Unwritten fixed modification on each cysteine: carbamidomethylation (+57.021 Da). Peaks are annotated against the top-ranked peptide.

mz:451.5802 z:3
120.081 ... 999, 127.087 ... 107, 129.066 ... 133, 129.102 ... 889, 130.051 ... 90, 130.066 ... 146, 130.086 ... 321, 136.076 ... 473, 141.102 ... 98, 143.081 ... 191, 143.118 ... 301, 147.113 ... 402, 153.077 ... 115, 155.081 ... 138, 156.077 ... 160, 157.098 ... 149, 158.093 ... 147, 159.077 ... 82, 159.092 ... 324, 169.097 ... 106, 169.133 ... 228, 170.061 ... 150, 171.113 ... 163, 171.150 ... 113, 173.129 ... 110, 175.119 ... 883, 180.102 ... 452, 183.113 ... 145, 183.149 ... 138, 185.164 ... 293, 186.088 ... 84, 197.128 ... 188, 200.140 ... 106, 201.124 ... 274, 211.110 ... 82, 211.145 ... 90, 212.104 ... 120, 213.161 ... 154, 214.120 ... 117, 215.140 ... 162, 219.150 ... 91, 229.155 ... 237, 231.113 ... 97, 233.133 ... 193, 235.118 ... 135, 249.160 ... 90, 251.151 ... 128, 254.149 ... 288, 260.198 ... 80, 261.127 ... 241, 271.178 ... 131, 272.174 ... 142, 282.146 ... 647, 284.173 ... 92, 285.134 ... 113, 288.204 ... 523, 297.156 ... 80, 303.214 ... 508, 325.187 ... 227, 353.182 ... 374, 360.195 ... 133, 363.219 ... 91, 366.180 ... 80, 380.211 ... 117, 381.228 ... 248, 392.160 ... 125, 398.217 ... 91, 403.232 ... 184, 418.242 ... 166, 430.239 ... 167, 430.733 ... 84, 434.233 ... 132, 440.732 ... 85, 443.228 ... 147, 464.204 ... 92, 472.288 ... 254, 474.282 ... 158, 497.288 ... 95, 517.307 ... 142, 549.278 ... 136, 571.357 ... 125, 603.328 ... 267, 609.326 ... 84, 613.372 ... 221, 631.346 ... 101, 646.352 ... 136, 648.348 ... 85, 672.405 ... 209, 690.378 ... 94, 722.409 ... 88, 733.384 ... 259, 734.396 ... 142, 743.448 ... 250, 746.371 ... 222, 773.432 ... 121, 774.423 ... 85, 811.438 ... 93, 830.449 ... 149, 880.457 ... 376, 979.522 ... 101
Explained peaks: y1 175.119, y2 303.214, y3 418.242, y4 517.307, y5 646.352, y6 733.384, y7 880.457, y7++ 440.732, y8 979.522, b2 261.127, y1-NH3 158.093, b2-CH4SO 197.128, a2 233.133, internal-M(ox)LV 360.195, imm F 120.081
Candidate sequences:
1. IM(ox)LVFSEVDKR | firm, 99%
Calculated mass: 1351.7170 Da
Precursor error: +1.3 ppm
Share of listed intensity explained: 23%
Cleavages seen: 9 of 10
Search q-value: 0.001

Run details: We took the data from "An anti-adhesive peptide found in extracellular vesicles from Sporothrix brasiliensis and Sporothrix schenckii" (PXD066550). Source species: Sporothrix sp. Cleaved with trypsin. MS2 spectra: HCD, acquired on Orbitrap Exploris 480.